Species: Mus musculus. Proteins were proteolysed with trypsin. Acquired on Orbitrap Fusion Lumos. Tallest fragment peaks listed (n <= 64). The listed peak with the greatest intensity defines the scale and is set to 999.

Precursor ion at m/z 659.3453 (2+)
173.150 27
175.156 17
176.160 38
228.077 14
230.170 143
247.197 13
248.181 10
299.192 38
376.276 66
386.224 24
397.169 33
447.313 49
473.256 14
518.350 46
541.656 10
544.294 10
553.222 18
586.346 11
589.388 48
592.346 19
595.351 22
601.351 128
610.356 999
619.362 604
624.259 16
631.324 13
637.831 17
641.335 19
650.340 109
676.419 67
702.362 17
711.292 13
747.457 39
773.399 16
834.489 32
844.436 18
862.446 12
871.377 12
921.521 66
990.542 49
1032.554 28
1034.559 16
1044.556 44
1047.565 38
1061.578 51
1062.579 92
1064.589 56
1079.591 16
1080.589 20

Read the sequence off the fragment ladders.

The precursor has m/z 659.3453 and charge 2+, which gives a neutral mass of 1316.676 Da.

y series, read from the C-terminus, beginning at water plus a proton (19.018):
y1 376.276: +357.258 = K(+229.16)
y2 447.313: +71.037 = A
y3 518.350: +71.037 = A
y4 589.388: +71.038 = A
y5 676.419: +87.031 = S
y6 747.457: +71.038 = A
y7 834.489: +87.032 = S
y8 921.521: +87.032 = S
Beyond the last y ion, up to the whole peptide (MH+): 396.16 = S(+79.97) with the terminal +229.16

In the b series, reading runs from the N-terminus and begins at a proton (1.007):
b1 397.169: +396.162 = S(+79.97) with the terminal +229.16
b? 871.377: +474.208 = a gap, not read here
Subtract the last b ion from the whole peptide (MH+, less water): 428.30 = perhaps A + K(+229.16) (order unknown)

Record: peptide (+229.16)-S(+79.97)SSASAAAK(+229.16), matched; mass 1316.674 Da, calculated.

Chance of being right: 0.99
Fragment annotation: 610.356 [prec-H3PO4++], 230.170 [whole tag], 650.340 [prec-H2O++], 676.419 [y5], 921.521 [y8], 376.276 [y1], 447.313 [y2], 589.388 [y4], 518.350 [y3], 747.457 [y6], 397.169 [b1], 834.489 [y7], 386.224 [b2-H3PO4], 844.436 [b8-H3PO4], 553.222 [b3-H2O], 702.362 [b6-H3PO4], 773.399 [b7-H3PO4], 624.259 [b4-H2O], 473.256 [b3-H3PO4], 631.324 [b5-H3PO4], 711.292 [b5-H2O], 871.377 [b7], 544.294 [b4-H3PO4]